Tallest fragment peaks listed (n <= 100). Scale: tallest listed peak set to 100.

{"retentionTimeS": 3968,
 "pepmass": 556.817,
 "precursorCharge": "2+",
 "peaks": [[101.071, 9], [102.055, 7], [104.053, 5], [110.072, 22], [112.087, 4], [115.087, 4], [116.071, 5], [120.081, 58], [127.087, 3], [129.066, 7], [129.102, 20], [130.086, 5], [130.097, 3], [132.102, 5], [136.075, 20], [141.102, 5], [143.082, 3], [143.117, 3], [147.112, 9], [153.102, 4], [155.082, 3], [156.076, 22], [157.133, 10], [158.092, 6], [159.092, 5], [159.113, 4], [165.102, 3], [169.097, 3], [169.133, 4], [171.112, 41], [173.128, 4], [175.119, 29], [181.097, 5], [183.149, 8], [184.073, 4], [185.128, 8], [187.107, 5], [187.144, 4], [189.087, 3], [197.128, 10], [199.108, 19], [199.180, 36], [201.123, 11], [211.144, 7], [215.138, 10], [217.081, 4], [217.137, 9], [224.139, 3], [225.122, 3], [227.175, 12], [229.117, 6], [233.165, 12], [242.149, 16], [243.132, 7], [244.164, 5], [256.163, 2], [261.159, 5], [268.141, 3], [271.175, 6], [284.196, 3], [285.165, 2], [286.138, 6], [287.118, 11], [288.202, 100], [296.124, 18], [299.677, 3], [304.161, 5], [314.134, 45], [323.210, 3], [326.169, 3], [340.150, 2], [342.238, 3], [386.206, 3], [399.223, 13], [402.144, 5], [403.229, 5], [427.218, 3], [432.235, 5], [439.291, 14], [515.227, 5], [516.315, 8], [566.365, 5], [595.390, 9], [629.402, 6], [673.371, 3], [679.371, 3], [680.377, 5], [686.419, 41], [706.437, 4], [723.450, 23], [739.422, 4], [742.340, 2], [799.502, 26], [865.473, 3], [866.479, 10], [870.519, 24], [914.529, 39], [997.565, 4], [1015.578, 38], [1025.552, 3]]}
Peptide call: PTDLGLLDLR (very strong)
Modifications: none; Bonds covered: 9 of 9; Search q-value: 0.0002; Order taken from the database: none
Ions assigned: 112.087 imm. R-NH3 | 158.092 y1-NH3 | 171.112 a2 | 175.119 y1 | 181.097 b2-H2O | 189.087 TD-CO internal | 199.108 b2 | 199.180 LL-CO internal | 201.123 DL-CO internal | 217.081 TD internal | 227.175 LL internal | 229.117 DL internal | 271.175 y2-NH3 | 284.196 LGL internal | 286.138 a3 | 288.202 y2 | 296.124 b3-H2O | 314.134 b3 | 386.206 y3-NH3 | 399.223 a4 | 403.229 y3 | 427.218 b4 | 516.315 y4 | 629.402 y5 | 686.419 y6 | 799.502 y7 | 914.529 y8 | 997.565 y9-H2O | 1015.578 y9

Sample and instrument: The biological source of the sample is Drosophila melanogaster. Cleavage enzyme: trypsin. How were the spectra acquired? On Q Exactive, using HCD.